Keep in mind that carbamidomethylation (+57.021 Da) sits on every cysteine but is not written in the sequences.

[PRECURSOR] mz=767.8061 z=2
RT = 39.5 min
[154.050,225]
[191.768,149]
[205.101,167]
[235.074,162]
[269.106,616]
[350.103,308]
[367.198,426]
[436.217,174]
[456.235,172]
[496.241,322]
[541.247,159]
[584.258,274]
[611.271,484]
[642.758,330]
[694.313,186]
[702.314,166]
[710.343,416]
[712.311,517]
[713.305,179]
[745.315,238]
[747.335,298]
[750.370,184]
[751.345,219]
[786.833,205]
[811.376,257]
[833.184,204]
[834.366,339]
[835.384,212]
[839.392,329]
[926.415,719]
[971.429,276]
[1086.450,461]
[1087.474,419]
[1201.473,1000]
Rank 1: VSM[+15.9949]DCSEVDEGYK
Conf.: near certain
Mods: oxidation on M3 | Chemical formula: C61H95N15O27S2 | Theoretical neutral mass: 1533.5963 Da | Error: +0.9 ppm | Intensity explained: 41% | Bond coverage: 8 of 12 | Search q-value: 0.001 | Organism: Ramazzottius varieornatus | Neutral mass: 1533.598 Da | Residues the ladder does not order: V1-M3, G11-K13
Annotation:
[154.050,225] <none>
[191.768,149] <none>
[205.101,167] <none>
[235.074,162] <none>
[269.106,616] <none>
[350.103,308] <SM[+15.9949]D internal>
[367.198,426] <y3>
[436.217,174] <none>
[456.235,172] <none>
[496.241,322] <y4>
[541.247,159] <none>
[584.258,274] <none>
[611.271,484] <y5>
[642.758,330] <none>
[694.313,186] <none>
[702.314,166] <none>
[710.343,416] <y6>
[712.311,517] <none>
[713.305,179] <none>
[745.315,238] <none>
[747.335,298] <none>
[750.370,184] <none>
[751.345,219] <none>
[786.833,205] <none>
[811.376,257] <none>
[833.184,204] <none>
[834.366,339] <none>
[835.384,212] <none>
[839.392,329] <y7>
[926.415,719] <y8>
[971.429,276] <none>
[1086.450,461] <y9>
[1087.474,419] <none>
[1201.473,1000] <y10>

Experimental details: Organisms in this study: Ramazzottius varieornatus and Hypsibius exemplaris. Protease: trypsin. Recorded with HCD fragmentation (instrument: Orbitrap Exploris 480).